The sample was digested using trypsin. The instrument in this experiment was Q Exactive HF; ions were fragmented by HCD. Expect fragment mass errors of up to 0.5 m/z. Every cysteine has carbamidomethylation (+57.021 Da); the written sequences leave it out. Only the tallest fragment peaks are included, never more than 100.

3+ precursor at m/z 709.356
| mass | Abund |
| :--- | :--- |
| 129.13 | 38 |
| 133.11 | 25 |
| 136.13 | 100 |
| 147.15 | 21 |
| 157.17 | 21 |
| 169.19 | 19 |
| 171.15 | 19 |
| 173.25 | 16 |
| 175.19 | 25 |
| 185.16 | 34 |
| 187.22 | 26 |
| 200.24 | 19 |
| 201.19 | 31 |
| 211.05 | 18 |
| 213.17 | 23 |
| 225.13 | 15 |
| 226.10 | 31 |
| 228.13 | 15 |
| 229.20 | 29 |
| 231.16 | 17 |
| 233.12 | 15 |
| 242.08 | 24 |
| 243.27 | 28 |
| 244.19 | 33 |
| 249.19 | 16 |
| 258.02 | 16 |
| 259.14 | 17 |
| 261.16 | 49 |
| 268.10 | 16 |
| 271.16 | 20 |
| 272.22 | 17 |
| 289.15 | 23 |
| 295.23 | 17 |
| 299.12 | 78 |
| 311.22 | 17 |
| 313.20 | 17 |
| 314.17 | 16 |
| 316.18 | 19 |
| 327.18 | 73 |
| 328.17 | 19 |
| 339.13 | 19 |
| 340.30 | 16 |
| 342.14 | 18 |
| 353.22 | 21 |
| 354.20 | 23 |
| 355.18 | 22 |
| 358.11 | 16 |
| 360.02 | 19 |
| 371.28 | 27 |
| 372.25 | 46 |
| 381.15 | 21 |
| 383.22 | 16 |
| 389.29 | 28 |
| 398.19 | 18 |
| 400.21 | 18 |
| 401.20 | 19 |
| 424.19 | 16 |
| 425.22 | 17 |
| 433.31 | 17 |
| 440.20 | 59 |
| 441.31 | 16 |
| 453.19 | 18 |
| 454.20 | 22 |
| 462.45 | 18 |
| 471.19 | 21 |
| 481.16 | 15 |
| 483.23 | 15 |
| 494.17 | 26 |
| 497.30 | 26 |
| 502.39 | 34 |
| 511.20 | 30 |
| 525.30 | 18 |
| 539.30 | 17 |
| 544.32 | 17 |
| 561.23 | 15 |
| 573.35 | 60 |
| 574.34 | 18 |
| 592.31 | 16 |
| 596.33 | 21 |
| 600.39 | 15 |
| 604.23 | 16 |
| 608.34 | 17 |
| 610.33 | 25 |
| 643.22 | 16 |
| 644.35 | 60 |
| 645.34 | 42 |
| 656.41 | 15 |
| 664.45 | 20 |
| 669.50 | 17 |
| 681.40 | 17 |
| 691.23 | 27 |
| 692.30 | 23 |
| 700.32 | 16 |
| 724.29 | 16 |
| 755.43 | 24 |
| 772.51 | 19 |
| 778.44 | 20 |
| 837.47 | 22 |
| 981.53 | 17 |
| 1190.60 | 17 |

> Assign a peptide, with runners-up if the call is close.
YYLVQGLVEECQAALQNK (0.99)

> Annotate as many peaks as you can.
- y1-H2O, 129.13
- imm Y, 136.13
- y1, 147.15
- y2-NH3, 244.19
- y2, 261.16
- a2, 299.12
- b2, 327.18
- y3-NH3, 372.25
- y3, 389.29
- b3, 440.20
- b3 isotope, 441.31
- y4, 502.39
- b4, 539.30
- y5, 573.35
- y5 isotope, 574.34
- y6, 644.35
- b6, 724.29
- y7-NH3, 755.43
- y7, 772.51
- b7, 837.47
- y10, 1190.60